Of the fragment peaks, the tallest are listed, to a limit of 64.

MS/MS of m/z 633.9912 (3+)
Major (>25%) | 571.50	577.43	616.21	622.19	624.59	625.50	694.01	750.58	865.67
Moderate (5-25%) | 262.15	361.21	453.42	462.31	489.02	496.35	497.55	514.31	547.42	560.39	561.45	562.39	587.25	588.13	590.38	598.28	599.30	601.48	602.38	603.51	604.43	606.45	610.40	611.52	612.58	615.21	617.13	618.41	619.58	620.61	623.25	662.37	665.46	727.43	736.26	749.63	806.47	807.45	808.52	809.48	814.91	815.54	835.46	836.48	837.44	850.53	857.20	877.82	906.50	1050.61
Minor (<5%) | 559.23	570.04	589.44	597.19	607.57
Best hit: AVTELGRPVAES[+27.9949]WNSQK
Assignment confidence: strong, 85%
Other possibilities: other [very weak, 15%]
Mods: formylation on S12; Formula: C82H130N24O28; Theoretical neutral mass: 1898.9486 Da; Mass error: +1.6 ppm; Share of listed intensity explained: 46%; Bonds covered: 10 of 16; Order not shown by the fragments: P8-V9, A10-E11, W13-K17
What each peak is:
462.31 b9^2
496.35 b5-H2O
514.31 b5
562.39 b11^2
571.50 b6
577.43 y15^3
587.25 y10^2
610.40 y16^3
662.37 y5
665.46 y11^2
694.01 y12^2
727.43 b7
750.58 y13^2
807.45 b8-NH3
814.91 y14^2
865.67 y15^2

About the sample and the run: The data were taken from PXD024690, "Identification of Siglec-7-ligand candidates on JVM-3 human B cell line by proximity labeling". Species: Homo sapiens. The digest was prepared with trypsin. Instrument and fragmentation method: LTQ Orbitrap Elite, CID. Fragments were measured at unit resolution, so match them within 0.5 m/z.